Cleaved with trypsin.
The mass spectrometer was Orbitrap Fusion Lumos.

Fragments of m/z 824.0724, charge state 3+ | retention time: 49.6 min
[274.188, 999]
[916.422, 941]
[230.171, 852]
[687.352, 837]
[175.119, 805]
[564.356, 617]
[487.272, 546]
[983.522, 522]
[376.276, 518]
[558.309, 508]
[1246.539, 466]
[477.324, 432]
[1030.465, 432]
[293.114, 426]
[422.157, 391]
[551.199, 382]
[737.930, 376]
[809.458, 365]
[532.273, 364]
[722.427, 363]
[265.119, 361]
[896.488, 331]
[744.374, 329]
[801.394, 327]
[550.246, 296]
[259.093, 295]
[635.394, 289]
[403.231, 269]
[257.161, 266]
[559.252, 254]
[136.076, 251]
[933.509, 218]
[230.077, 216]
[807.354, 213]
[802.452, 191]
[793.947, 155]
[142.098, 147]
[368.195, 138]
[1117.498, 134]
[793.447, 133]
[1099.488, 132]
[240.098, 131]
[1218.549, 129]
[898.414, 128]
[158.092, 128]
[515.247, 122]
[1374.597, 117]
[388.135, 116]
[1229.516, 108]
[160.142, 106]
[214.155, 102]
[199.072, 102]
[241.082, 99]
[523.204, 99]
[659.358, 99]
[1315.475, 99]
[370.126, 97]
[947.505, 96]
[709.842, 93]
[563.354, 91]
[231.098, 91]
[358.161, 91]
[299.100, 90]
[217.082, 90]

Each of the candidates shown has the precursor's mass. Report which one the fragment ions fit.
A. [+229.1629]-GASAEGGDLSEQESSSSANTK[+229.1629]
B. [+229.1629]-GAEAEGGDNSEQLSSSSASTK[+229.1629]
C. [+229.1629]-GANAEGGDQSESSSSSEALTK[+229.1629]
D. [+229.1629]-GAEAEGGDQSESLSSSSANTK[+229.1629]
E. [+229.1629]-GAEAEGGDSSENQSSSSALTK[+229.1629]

Choice B ([+229.1629]-GAEAEGGDNSEQLSSSSASTK[+229.1629]). Series b and y, matched ions: 2 for A, 18 for B, 2 for C, 8 for D and 8 for E.

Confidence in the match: 0.99
Identified fragments: 376.276 y1 | 477.324 y2 | 564.356 y3 | 635.394 y4 | 722.427 y5 | 809.458 y6 | 896.488 y7 | 983.522 y8 | 487.272 b3 | 558.309 b4 | 687.352 b5 | 744.374 b6 | 801.394 b7 | 916.422 b8 | 1030.465 b9 | 1117.498 b10 | 1246.539 b11 | 1374.597 b12 | 898.414 b8-H2O | 1099.488 b10-H2O | 1229.516 b11-NH3 | 659.358 a5 | 1218.549 a11 | 199.072 internal-SE-H2O | 217.082 internal-SE | 230.077 internal-DN | 230.171 intact tag